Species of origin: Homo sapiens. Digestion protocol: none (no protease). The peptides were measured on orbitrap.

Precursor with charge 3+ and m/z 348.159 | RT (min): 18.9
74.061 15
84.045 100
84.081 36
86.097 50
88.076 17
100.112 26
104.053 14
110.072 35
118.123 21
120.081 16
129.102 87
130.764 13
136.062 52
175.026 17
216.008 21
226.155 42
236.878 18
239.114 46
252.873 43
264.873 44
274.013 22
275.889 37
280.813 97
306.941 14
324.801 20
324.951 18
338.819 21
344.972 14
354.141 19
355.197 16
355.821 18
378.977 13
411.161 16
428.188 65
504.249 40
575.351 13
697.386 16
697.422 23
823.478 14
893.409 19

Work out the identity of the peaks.
504.249 = y4; 239.114 = b2; 354.141 = b3; 411.161 = b4; 893.409 = b8; 74.061 = a1; 84.045 = immonium E-H2O; 84.081 = immonium K-NH3; 104.053 = immonium M; 110.072 = immonium H

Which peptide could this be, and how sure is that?
THDGQPKEM
Chance of being right: 0.99
Runners-up: none found

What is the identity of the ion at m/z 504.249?
It is y4 at m/z 504.249: the last 4 residues (PKEM), charge 1+.

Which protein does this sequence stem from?
HMG box transcription factor BBX (BBX, Q8WY36), residues 921 to 929.